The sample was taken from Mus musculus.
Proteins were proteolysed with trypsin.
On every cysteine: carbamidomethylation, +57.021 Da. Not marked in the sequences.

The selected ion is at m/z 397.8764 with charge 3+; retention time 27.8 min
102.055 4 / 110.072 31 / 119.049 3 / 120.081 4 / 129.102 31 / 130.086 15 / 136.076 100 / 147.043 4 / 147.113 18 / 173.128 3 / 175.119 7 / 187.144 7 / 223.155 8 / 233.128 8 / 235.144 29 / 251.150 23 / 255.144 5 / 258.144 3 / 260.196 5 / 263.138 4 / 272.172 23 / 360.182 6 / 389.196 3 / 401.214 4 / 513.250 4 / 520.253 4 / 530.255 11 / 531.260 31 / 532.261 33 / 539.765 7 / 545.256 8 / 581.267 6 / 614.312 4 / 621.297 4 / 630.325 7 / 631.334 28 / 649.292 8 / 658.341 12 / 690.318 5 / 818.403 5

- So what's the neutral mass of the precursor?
  It comes to 1190.607 Da, via (m/z − 1.00728) × 3.

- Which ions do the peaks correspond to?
  y1 at 147.113; y5 at 690.318; y6 at 818.403; y8^2+ at 539.765; y8^3+ at 360.182; y1-H2O at 129.102; y1-NH3 at 130.086; y8-NH3^2+ at 531.260; b6-NH3^2+ at 389.196; E immonium at 102.055; H immonium at 110.072; Y immonium at 136.076

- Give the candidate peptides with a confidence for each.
  IPYKYEHNK
How sure: 0.98